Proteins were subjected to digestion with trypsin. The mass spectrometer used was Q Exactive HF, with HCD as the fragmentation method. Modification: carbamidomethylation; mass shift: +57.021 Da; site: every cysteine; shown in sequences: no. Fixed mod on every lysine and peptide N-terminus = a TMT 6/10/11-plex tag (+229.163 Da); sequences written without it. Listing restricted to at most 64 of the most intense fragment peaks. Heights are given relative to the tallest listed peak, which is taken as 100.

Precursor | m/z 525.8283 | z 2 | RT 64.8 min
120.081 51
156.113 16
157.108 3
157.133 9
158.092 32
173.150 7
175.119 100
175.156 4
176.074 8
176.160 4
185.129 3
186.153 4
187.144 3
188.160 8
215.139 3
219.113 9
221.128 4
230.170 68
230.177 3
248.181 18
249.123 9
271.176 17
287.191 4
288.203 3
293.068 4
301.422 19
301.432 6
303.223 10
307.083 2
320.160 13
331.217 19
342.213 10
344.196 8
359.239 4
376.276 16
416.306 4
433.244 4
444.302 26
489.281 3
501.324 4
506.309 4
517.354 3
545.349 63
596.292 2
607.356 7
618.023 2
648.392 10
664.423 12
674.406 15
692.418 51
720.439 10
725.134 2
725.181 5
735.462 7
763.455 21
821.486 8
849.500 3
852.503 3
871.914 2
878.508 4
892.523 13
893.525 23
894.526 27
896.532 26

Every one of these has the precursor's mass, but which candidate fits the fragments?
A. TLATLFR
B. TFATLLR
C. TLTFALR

Option C.

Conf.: secure
Peak identities: y_1+ +R 175.12, y_2+ +L 288.20, y_3+ +A 359.24, y_4+ +F 506.31, y_5+ +T 607.36, y_6+ +L 720.44, b_1+ +T 331.22, b_2+ +L 444.30, b_3+ +T 545.35, b_4+ +F 692.42, b_5+ +A 763.46, y_1-H2O+ 157.11, y_1-NH3+ 158.09, y_2-NH3+ 271.18, y_3-NH3+ 342.21, y_4-NH3+ 489.28, b_4-H2O+ 674.41, a_1+ 303.22, a_2+ 416.31, a_3+ 517.35, a_4+ 664.42, a_5+ 735.46, int AL-CO 157.13, int AL 185.13, int LT-CO 187.14, int LT 215.14, int FA 219.11, int TF-CO 221.13, int TF 249.12, int TFA 320.16, int LTFA 433.24, immonium F 120.08, tag ion 230.17